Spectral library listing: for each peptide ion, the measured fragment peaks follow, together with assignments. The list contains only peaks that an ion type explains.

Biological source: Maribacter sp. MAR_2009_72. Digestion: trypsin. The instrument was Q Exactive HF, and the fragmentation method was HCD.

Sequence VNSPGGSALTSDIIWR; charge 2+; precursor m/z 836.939
<155.08, 0.08> "int PG"
<157.10, 0.06> "int SP-CO"
<175.12, 0.18> "y1"
<185.09, 0.06> "int SP"
<197.09, 0.07> "b2-NH3"
<202.08, 0.10> "int NS"
<212.10, 0.10> "int PGG"
<214.12, 0.38> "b2"
<281.12, 0.09> "int NSP-H2O"
<283.14, 0.05> "b3-H2O"
<299.14, 0.15> "int NSP"
<301.15, 0.19> "b3"
<361.20, 0.21> "y2"
<370.17, 0.12> "int PGGSA"
<474.28, 0.16> "y3"
<483.26, 0.13> "int PGGSAL"
<587.37, 0.25> "y4"
<677.86, 0.14> "y13-H2O^2"
<685.36, 0.05> "y5-NH3"
<686.86, 1.00> "y13^2"
<702.40, 0.10> "y5"
<721.38, 0.18> "y14-H2O^2"
<730.38, 0.25> "y14^2"
<789.43, 0.34> "y6"
<827.94, 0.06> "prec-H2O^2"
<890.47, 0.80> "y7"
<1003.56, 0.56> "y8"
<1074.60, 0.45> "y9"
<1161.63, 0.23> "y10"
<1218.65, 0.30> "y11"
<1275.67, 0.40> "y12"
<1372.72, 0.53> "y13"
<1459.76, 0.12> "y14"
Reliability: very strong, 99%

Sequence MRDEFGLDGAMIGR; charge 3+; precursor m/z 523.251
<120.08, 1.00> "imm(F)"
<175.12, 0.17> "y1"
<232.14, 0.15> "y2"
<345.23, 0.26> "y3"
<476.27, 0.41> "y4"
<532.21, 0.10> "b4"
<547.30, 0.11> "y5"
<604.32, 0.34> "y6"
<679.28, 0.07> "b5"
<701.34, 0.07> "y7-H2O"
<708.31, 0.06> "a6"
<719.35, 0.31> "y7"
<736.31, 0.48> "b6"
<821.40, 0.11> "a7"
<849.39, 0.09> "b7"
<964.41, 0.06> "b8"
Reliability: very strong, 99%

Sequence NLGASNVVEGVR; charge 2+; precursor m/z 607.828
<86.10, 0.43> "imm(L/I)"
<87.06, 0.07> "a1"
<171.11, 0.04> "int LG"
<175.12, 0.16> "y1"
<200.14, 1.00> "a2"
<211.11, 0.05> "b2-NH3"
<216.10, 0.11> "int GAS"
<228.13, 0.41> "b2"
<285.16, 0.16> "b3"
<331.21, 0.12> "y3"
<356.19, 0.04> "b4"
<460.25, 0.10> "y4"
<559.32, 0.27> "y5"
<658.39, 0.09> "y6"
<772.43, 0.14> "y7"
<859.46, 0.31> "y8"
<930.50, 0.15> "y9"
<987.52, 0.84> "y10"
Reliability: very strong, 99%

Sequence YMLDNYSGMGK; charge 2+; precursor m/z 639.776
<104.05, 0.10> "imm(M)"
<129.10, 0.59> "y1-H2O"
<130.09, 0.08> "y1-NH3"
<136.08, 0.74> "imm(Y)"
<147.11, 0.13> "y1"
<186.12, 0.07> "y2-H2O"
<201.12, 0.06> "int LD-CO"
<204.13, 0.18> "y2"
<229.12, 0.04> "int LD"
<230.08, 0.03> "int DN"
<267.12, 1.00> "a2"
<295.11, 0.31> "b2"
<335.17, 0.08> "y3"
<343.16, 0.03> "int LDN"
<392.20, 0.18> "y4"
<393.14, 0.03> "int DNY"
<479.23, 0.23> "y5"
<642.29, 0.09> "y6"
<756.34, 0.19> "y7"
<871.36, 0.34> "y8"
<966.44, 0.04> "y9-H2O"
<984.44, 0.52> "y9"
<1115.48, 0.11> "y10"
Reliability: very strong, 99%

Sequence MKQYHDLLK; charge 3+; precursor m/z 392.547
<84.04, 0.08> "imm(Q-NH3)"
<84.08, 0.80> "imm(K-NH3)"
<86.10, 0.54> "imm(L/I)"
<88.04, 0.08> "imm(D)"
<101.07, 0.04> "imm(Q)"
<104.05, 0.47> "imm(M)"
<110.07, 0.13> "imm(H)"
<129.10, 1.00> "y1-H2O"
<130.09, 0.35> "y1-NH3"
<136.08, 0.44> "imm(Y)"
<147.11, 0.53> "y1"
<260.20, 0.09> "y2"
<373.28, 0.08> "y3"
<402.17, 0.06> "b6^2"
<449.74, 0.10> "y7-H2O^2"
<450.24, 0.12> "y7-NH3^2"
<488.31, 0.08> "y4"
<522.79, 0.07> "y8^2"
<625.37, 0.08> "y5"
<788.42, 0.10> "y6"
<898.49, 0.05> "y7-H2O"
Reliability: very strong, 99%